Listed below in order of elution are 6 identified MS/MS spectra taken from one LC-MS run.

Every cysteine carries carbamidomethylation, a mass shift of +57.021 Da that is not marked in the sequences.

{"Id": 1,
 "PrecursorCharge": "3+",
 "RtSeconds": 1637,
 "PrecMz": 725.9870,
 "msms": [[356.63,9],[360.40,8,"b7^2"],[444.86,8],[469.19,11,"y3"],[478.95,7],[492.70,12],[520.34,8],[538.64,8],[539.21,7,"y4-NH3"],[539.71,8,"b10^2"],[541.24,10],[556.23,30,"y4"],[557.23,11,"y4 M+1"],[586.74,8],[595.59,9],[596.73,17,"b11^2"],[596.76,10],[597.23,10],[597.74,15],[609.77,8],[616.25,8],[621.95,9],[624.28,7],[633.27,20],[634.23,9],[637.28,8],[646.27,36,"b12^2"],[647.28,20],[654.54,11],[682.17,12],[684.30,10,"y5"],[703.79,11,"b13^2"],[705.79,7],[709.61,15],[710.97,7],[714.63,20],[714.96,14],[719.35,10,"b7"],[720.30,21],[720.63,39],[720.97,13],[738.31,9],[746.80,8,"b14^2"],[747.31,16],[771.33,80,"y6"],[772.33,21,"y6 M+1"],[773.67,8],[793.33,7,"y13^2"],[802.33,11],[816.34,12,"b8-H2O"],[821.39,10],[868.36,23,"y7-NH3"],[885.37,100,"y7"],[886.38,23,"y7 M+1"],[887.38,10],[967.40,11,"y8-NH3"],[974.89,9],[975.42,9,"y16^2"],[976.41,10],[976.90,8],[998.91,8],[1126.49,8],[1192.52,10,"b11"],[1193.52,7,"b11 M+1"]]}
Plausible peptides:
- GGLDFTKDDENVNSQSFM[Oxidation]R (high)
Monoisotopic mass: 2174.9539 Da
Explained intensity: 50%
Protein: Ribulose bisphosphate carboxylase large chain (rbcL, P00878)
Location: 195-213
Precursor neutral mass: 2174.939 Da
Order taken from the database: G1-L3, D4-T6, D8-E10, F17-R19

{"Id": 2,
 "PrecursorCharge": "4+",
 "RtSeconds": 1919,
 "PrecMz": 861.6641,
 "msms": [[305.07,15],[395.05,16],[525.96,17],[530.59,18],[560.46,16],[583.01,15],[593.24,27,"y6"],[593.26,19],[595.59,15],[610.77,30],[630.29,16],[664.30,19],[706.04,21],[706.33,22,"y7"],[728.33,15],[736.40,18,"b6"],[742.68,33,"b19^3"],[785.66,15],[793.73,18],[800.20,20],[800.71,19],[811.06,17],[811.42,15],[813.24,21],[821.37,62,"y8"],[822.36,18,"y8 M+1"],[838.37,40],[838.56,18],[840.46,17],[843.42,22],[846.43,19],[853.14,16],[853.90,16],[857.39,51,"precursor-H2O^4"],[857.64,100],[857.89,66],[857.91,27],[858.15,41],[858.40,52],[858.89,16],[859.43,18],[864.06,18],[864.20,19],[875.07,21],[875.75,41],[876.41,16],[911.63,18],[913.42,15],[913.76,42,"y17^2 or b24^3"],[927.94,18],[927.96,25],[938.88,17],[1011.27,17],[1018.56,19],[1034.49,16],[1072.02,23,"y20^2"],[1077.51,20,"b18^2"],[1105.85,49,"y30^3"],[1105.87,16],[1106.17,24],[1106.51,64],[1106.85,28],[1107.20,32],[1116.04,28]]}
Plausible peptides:
- KSEVEYYAMLSKTSVHHYAGNNIDLGTACGK (fairly high)
Monoisotopic mass: 3442.6286 Da
Explained intensity: 22%
Protein: 60S large subunit ribosomal protein eL30 (A0A7L5NT21)
Location: 56-86
Precursor neutral mass: 3442.627 Da
Order taken from the database: S2-Y6, Y7-S11, K12-Y18, G20-I23, G26-K31

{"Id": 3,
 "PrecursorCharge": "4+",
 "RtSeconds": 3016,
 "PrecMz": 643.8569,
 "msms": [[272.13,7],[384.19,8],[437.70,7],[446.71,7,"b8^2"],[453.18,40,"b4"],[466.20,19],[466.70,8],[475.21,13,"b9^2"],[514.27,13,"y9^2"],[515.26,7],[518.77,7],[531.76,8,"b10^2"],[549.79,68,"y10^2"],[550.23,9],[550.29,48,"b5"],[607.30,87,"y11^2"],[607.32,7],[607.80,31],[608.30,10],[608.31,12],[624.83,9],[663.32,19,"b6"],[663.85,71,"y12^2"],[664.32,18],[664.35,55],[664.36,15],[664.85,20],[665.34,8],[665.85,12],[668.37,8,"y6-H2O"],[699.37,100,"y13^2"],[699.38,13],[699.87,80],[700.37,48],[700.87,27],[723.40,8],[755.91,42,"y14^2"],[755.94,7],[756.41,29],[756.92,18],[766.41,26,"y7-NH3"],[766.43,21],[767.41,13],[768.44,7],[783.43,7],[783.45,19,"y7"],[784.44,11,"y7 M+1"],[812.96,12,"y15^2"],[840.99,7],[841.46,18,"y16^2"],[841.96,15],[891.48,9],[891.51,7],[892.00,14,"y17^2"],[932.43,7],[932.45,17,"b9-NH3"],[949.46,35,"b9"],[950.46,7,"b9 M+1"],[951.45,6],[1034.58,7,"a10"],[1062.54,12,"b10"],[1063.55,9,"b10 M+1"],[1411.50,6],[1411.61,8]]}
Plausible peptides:
- SVHEPLQTGLIAIDAMIPIGRGQR (high)
Monoisotopic mass: 2571.3955 Da
Explained intensity: 54%
Protein: ATP synthase subunit alpha, chloroplastic (atpA, P30392)
Location: 142-165
Precursor neutral mass: 2571.398 Da
Order taken from the database: S1-E4, M16-I17, P18-R24

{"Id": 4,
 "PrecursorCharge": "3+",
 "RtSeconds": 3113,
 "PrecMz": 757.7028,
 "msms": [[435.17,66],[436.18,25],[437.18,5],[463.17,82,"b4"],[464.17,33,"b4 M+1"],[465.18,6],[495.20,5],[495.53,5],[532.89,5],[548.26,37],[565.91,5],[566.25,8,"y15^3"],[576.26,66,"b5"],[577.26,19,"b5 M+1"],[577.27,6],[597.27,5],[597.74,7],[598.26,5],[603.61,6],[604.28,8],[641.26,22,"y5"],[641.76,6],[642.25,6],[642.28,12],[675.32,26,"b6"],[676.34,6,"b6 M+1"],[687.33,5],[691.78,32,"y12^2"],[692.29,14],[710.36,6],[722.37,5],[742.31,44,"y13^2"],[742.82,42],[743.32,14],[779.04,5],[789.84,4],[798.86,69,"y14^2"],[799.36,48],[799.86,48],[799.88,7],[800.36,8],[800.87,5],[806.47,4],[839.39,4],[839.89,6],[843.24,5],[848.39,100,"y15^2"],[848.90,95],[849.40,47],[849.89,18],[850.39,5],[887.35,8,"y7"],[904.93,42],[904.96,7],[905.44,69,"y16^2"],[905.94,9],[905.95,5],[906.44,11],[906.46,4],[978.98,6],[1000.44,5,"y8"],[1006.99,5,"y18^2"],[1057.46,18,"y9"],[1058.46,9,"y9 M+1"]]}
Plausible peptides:
- [Gln->pyro-Glu]-QFGFIVLTTSHGIMDHEEAR (high)
Monoisotopic mass: 2270.0790 Da
Explained intensity: 47%
Protein: 40S small subunit ribosomal protein uS8 (A0A7L5NWM3)
Location: 98-117
Precursor neutral mass: 2270.087 Da
Order taken from the database: Q1-F2, G3-F4, T9-H11, M14-D15, H16-R20

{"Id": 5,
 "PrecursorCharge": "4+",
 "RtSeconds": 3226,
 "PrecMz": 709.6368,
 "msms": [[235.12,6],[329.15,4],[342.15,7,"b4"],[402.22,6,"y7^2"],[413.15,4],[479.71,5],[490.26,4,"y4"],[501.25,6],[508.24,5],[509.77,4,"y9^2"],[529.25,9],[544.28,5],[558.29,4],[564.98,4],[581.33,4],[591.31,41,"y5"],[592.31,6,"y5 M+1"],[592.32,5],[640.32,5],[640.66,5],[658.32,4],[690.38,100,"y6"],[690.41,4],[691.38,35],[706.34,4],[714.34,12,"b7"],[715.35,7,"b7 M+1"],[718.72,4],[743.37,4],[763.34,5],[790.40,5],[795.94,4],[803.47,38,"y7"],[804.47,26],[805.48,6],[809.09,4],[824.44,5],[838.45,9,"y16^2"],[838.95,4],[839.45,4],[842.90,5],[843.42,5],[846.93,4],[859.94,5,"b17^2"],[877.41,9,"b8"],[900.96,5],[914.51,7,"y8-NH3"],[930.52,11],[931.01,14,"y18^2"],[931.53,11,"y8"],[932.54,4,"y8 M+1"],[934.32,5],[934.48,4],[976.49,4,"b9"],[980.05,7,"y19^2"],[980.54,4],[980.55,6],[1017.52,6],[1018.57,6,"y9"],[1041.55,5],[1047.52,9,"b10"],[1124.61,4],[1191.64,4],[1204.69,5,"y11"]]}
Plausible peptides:
- GQGVICVYVAIGQKASSVSQIVTTLEK (high)
Monoisotopic mass: 2834.5212 Da
Explained intensity: 55%
Protein: ATP synthase subunit alpha, chloroplastic (atpA, P30392)
Location: 189-215
Precursor neutral mass: 2834.518 Da
Order taken from the database: G1-V4, I5-V7, G12-S16, T24-K27

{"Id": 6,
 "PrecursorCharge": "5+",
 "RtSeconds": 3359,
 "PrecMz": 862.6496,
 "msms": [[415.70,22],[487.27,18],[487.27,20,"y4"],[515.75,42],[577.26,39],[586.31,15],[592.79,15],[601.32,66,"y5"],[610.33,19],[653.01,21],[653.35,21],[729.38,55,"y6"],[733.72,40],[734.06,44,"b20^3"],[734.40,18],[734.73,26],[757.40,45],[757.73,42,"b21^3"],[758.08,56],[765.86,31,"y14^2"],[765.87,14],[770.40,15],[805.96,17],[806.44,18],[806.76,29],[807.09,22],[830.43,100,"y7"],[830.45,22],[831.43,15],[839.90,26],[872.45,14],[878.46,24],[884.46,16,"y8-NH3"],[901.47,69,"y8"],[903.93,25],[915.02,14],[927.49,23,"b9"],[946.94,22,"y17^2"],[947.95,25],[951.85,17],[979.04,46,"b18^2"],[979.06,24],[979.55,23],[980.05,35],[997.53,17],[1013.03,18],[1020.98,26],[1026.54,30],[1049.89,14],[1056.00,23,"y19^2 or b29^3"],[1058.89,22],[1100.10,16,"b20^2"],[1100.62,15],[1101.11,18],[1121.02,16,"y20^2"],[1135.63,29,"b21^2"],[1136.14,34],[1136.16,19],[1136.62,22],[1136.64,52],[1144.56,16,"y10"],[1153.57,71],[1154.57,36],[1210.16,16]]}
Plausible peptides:
- AMKQVAGKLKLELAQFAELEAFSQFASDLDQATQNQLAR (high)
Monoisotopic mass: 4308.2213 Da
Explained intensity: 35%
Protein: ATP synthase subunit alpha, chloroplastic (atpA, P30392)
Location: 375-413
Precursor neutral mass: 4308.212 Da
Order taken from the database: A1-L9, K10-E18, S23-F25, A26-L29, D30-Q31, Q36-R39

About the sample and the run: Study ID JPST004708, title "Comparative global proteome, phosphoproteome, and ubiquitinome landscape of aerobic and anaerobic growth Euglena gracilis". The sample was prepared from Euglena gracilis. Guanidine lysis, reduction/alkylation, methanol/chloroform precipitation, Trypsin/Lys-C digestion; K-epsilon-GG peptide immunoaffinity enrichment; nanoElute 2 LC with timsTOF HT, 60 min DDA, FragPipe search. Sample conditions: strain: NIES-48; material: cells; treatment: anaerobic (sealed, dark, no shaking, 2 days); medium: nitrogen-free modified Cramer-Myers medium pH 3.5; extract: K-epsilon-GG ubiquitin remnant peptide enrichment; method: timsTOF HT, 60 min gradient, DDA. The protein sample was treated with trypsin for digestion. Fragment masses are of low resolution, good to about 0.5 m/z.